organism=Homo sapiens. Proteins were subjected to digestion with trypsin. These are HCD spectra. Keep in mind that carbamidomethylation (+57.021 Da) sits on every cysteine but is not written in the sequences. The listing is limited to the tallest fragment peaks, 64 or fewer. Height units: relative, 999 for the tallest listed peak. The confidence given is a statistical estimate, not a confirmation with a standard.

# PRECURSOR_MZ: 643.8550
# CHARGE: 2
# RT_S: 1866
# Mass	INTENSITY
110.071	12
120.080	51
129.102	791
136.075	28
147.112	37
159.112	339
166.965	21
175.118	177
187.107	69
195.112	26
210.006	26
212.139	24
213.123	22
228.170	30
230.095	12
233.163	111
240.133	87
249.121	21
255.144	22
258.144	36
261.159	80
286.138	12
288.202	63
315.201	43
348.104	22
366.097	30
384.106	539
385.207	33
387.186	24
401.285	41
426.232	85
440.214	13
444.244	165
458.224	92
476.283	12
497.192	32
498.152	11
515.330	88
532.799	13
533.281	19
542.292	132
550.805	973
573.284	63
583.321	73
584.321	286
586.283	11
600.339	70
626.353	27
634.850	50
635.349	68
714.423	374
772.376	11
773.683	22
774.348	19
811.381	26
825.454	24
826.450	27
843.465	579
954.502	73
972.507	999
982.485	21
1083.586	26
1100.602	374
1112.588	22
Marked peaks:
175.12  y1 +R
288.20  y2 +I
401.29  y3 +L
515.33  y4 +N
714.42  y6 +AQ
843.47  y7 +E
972.51  y8 +E
1100.60  y9 +K
550.81  y9^2
600.34  y10^2 +V
187.11  b2 +SV
315.20  b3 +K
444.24  b4 +E
573.28  b5 +E
772.38  b7 +AQ
1112.59  b10 +NLI
626.35  y5-NH3
825.45  y7-H2O
954.50  y8-H2O
542.29  y9-NH3^2
426.23  b4-H2O
982.49  b9-NH3
159.11  a2
634.85  parent-H2O^2
228.17  internal VK
240.13  internal KE-H2O
258.14  internal KE
387.19  internal KEE
458.22  internal KEEA
635.35  parent-H2O^2 iso1
Likeliest peptide: SVKEEAQNLIR
Estimated probability: 99%
Mods: none
Formula: C54H95N17O19
Calculated mass: 1285.6990 Da
Intensity explained: 67%
Taxon: Homo sapiens
Precursor neutral mass: 1285.695 Da
Residues the ladder does not order: A6-Q7